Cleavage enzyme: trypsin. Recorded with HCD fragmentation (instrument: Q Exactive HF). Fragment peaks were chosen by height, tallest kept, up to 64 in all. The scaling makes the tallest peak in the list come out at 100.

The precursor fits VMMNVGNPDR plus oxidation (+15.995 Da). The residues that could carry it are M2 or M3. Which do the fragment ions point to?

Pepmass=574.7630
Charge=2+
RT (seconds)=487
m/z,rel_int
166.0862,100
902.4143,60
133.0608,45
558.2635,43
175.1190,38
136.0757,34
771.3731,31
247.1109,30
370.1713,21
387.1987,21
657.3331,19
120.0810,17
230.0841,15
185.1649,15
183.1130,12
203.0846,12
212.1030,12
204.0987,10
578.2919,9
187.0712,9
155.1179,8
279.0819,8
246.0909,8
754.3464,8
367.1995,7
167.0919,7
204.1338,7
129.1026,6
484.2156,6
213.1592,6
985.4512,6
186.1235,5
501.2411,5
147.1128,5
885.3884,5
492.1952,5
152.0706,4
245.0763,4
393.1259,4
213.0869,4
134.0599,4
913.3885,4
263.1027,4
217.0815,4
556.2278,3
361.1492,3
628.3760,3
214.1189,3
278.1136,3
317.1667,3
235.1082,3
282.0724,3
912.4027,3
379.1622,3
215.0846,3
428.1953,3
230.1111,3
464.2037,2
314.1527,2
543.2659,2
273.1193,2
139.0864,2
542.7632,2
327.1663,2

The evidence from b2 at 247.1109 and y8 at 902.4143 fits M2 and not M3. The location is M2: VM(ox)MNVGNPDR.

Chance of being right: 99%
Annotated peaks: 175.1190 [y1 +R], 387.1987 [y3 +PD], 501.2411 [y4 +N], 558.2635 [y5 +G], 657.3331 [y6 +V], 771.3731 [y7 +N], 902.4143 [y8 +M], 247.1109 [b2 +VM(ox)], 492.1952 [b4 +MN], 273.1193 [y2-NH3], 370.1713 [y3-NH3], 484.2156 [y4-NH3], 754.3464 [y7-NH3], 885.3884 [y8-NH3], 985.4512 [y9-CH4SO], 183.1130 [b2-CH4SO], 314.1527 [b3-CH4SO], 428.1953 [b4-CH4SO], 542.7632 [prec-CH4SO²⁺], 393.1259 [M(ox)MN internal], 543.2659 [prec-CH4SO²⁺ M+1]